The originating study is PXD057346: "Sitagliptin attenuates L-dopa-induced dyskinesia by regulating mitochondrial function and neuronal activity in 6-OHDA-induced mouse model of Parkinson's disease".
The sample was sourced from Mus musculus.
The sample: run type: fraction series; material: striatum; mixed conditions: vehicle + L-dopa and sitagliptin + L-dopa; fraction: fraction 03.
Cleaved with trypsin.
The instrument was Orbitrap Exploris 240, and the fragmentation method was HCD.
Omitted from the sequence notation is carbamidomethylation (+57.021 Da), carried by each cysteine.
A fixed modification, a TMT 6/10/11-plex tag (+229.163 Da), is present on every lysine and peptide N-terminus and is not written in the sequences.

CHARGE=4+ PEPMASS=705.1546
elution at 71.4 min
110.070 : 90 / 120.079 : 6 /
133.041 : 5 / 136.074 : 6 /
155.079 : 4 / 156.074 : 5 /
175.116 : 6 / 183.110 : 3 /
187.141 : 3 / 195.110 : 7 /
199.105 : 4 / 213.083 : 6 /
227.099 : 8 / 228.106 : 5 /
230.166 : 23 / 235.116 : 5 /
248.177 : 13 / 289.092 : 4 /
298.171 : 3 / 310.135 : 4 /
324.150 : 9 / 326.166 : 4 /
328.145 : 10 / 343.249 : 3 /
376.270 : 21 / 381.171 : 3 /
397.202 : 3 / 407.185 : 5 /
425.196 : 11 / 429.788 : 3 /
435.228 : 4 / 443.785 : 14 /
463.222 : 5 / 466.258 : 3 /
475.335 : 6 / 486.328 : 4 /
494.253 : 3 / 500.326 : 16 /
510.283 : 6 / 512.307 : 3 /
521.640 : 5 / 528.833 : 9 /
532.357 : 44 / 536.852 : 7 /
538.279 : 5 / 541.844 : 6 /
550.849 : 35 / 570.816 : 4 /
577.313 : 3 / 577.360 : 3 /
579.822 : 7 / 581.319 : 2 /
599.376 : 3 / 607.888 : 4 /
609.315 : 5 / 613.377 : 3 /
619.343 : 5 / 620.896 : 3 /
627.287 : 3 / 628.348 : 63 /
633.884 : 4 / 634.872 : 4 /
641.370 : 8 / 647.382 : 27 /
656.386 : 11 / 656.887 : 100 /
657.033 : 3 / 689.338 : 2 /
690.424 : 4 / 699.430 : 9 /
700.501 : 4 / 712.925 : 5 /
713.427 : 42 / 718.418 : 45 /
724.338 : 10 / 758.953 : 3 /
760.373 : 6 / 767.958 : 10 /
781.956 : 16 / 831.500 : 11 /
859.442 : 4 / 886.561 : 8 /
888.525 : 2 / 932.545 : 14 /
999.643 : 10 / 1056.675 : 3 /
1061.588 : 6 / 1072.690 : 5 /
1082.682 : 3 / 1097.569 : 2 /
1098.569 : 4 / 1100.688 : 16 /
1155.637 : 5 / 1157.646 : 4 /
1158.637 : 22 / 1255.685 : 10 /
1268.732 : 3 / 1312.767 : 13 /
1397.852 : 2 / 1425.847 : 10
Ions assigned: {"y1": 376.270, "y2": 475.335, "y3": 532.357, "y4": 647.382, "y5": 718.418, "y6": 831.500, "y7": 932.545, "y8": 1061.588, "y9": 1158.637, "y9²⁺": 579.822, "y10": 1255.685, "y10²⁺": 628.348, "b1": 343.249, "b2": 700.501, "b4": 886.561, "b4²⁺": 443.785, "b5": 999.643, "b5²⁺": 500.326, "b6": 1100.688, "b6²⁺": 550.849, "b7²⁺": 599.376, "b8": 1312.767, "b8²⁺": 656.887, "b9": 1425.847, "b9²⁺": 713.427, "b10²⁺": 781.956, "b10³⁺": 521.640, "y9-H2O²⁺": 570.816, "y10-H2O²⁺": 619.343, "b6-H2O": 1082.682, "b6-H2O²⁺": 541.844, "a6": 1072.690, "a9": 1397.852, "internal PP": 195.110, "internal TP": 199.105, "internal PN(+0.98)": 213.083, "internal PE": 227.099, "internal HP": 235.116, "internal PET-H2O": 310.135, "internal PPE": 324.150, "internal PN(+0.98)L": 326.166, "internal PET": 328.145, "internal PPET": 425.196, "internal PN(+0.98)LH": 463.222, "internal PPETI": 538.279, "internal PPETIA": 609.315, "internal PETIAD": 627.287, "Imm-H": 110.070, "cleaved tag": 230.166}
Candidate: LKGELTPN(+0.98)LHPPETIADGVK
Confidence: 0.99
Competing matches: n/a
Modifications: deamidation on N8
Chemical formula: C119[13C]12H216N27[15N]3O37
Theoretical neutral mass: 2816.6256 Da
Intensity explained: 77%
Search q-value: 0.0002
Taxon: Mus musculus
Observed mass: 2816.589 Da
Stretches of unproven order: G3-E4